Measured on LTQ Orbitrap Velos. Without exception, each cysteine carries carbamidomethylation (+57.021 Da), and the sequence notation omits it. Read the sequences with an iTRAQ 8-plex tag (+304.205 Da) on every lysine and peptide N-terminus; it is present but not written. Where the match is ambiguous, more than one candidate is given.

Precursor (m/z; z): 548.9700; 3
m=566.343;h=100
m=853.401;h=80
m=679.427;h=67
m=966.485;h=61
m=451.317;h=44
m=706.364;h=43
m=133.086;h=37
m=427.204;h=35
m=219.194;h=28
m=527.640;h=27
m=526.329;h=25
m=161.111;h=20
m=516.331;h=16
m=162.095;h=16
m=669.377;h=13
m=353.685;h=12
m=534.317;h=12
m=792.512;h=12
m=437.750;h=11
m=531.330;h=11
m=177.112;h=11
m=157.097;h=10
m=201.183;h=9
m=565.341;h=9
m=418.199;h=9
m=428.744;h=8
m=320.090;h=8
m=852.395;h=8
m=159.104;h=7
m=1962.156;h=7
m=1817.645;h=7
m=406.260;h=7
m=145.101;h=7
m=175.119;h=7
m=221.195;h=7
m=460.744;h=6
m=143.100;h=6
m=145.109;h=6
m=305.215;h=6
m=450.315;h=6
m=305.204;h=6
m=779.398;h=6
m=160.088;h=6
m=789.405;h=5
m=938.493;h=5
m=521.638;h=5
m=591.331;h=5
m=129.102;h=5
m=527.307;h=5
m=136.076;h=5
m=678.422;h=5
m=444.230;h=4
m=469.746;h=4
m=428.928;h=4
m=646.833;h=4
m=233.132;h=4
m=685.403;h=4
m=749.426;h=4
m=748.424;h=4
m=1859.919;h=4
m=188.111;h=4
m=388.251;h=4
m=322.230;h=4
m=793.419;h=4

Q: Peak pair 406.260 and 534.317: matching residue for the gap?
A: gap=128.057; residue=glutamine (Q); residue mass=128.059

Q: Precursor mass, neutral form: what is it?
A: Subtract 1.00728 from the m/z and multiply the result by 3: 1643.888 Da.

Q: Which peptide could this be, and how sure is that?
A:
  TQGDM(+15.99)ILDK [very high]

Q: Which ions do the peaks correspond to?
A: 305.215 (cleaved tag), 320.090 (int. GDM(+15.99)), 406.260 (b1), 451.317 (y1), 527.640 (precursor-CH4SO^3), 534.317 (b2), 566.343 (y2), 679.427 (y3), 706.364 (b4), 789.405 (b5-CH4SO), 792.512 (y4), 853.401 (b5), 938.493 (a6), 966.485 (b6)